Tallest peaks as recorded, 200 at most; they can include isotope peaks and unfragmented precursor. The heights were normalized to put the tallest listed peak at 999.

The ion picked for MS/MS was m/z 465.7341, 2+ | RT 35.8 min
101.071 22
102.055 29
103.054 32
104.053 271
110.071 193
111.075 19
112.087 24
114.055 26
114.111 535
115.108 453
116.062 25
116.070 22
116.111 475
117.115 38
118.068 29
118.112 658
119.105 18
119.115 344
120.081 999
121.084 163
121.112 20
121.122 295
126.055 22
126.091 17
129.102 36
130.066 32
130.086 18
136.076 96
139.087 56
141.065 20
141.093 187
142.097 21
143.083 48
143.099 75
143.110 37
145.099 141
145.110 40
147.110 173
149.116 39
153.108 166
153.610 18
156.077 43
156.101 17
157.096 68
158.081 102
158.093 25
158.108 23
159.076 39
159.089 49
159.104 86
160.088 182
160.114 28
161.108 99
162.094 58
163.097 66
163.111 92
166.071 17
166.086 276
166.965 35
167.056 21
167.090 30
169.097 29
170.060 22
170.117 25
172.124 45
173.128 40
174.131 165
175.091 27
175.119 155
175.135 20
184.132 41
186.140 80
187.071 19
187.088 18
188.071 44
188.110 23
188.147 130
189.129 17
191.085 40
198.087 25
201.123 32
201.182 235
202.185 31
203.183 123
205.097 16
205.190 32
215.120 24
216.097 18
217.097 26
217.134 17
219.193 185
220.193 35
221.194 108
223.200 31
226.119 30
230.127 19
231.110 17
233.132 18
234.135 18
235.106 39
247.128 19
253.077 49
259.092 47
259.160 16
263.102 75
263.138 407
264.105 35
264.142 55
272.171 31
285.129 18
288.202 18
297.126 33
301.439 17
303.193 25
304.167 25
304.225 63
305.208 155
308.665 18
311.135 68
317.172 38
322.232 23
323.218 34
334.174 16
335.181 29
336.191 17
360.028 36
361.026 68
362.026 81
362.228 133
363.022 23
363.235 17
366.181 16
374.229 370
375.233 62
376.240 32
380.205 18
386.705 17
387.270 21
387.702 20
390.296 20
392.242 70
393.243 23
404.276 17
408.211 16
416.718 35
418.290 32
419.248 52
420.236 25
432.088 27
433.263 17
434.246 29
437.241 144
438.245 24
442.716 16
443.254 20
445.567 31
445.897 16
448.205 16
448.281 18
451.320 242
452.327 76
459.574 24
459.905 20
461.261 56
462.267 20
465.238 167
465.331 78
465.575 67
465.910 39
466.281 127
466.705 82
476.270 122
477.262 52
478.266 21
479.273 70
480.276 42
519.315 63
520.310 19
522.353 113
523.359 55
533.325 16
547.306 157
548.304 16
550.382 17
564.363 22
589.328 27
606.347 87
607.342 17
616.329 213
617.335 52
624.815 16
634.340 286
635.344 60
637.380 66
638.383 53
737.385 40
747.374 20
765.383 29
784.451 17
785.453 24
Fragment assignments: reporter = 118.112, reporter = 114.111, reporter = 116.111, reporter = 115.108, reporter = 119.115, reporter = 121.122, b5 = 634.340, y1 = 166.086, imm(M) = 104.053, b5-H2O = 616.329, b4 = 547.306, tag ion = 305.208, b1 = 362.228, b3 = 476.270, a5 = 606.347, a4 = 519.315, b5 M+1 = 635.344, b2 = 419.248, b5-H2O M+1 = 617.335, a6 = 737.385, reporter = 117.115, y2 = 297.126, y1 M+1 = 167.090, b6 = 765.383, reporter = 121.112, b6-H2O = 747.374, a3 = 448.281, reporter = 119.105, b4 M+1 = 548.304
Match: [+304.2054]-GGGASMF
Conf.: 98%
Modified residues: an iTRAQ 8-plex tag on the N-terminus
Formula: C33[13C]7H63N10[15N]O12S
Monoisotopic mass: 929.4584 Da
Mass error: -5.1 ppm
Stretches of unproven order: none

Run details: organism=Penaeus vannamei. The protein sample was treated with trypsin for digestion. Source instrument: Q Exactive HF.